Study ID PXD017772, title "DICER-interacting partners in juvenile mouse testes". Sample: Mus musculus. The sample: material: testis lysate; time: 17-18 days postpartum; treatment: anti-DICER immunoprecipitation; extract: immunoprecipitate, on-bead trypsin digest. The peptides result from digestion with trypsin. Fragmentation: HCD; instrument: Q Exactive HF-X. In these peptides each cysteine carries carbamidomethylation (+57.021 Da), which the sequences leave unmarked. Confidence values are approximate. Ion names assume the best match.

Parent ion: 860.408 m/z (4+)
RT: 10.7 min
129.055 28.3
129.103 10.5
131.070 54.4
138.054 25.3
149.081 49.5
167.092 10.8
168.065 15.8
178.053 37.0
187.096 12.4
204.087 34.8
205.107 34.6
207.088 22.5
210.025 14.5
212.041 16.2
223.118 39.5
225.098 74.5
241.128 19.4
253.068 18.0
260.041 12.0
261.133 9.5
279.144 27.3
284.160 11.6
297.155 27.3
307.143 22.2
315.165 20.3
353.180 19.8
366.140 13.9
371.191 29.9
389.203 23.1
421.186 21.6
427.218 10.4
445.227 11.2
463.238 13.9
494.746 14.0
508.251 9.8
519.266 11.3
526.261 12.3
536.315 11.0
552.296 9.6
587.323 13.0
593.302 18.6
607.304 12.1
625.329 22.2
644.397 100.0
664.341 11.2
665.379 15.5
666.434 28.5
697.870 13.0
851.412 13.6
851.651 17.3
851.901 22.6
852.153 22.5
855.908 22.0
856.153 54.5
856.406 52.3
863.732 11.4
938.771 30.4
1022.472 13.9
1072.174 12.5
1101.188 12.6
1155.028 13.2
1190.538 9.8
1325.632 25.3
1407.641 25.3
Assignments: 307.143 is y2, 421.186 is y3, 1022.472 is y18(2+), 1155.028 is y20(2+), 1190.538 is y21(2+), 1407.641 is y25(2+), 938.771 is y25(3+), 1072.174 is y29(3+), 1101.188 is y30(3+), 225.098 is b2, 526.261 is b5, 625.329 is b6, 494.746 is b9(2+), 129.103 is y1-H2O, 207.088 is b2-H2O, 508.251 is b5-H2O, 855.908 is precursor-H2O(4+), 856.153 is precursor-NH3(4+), 389.203 is internal-STTV, 427.218 is internal-PSLE, 856.406 is precursor-NH3(4+) isotope
Matches:
1) HSTTVVPEHAAHQGATRPSLENHDQMSVNCK | 90%
Modified residues: only the fixed ones
Formula: C141H224N48O49S2
Backbone bonds with an ion: 10 of 30
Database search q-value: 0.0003
Protein: Endoribonuclease Dicer (Dicer1, Q8R418)
Species: Mus musculus
Observed mass: 3437.603 Da
Residues the ladder does not order: T3-V5, P7-H9, H12-Q13, G14-V28, C30-K31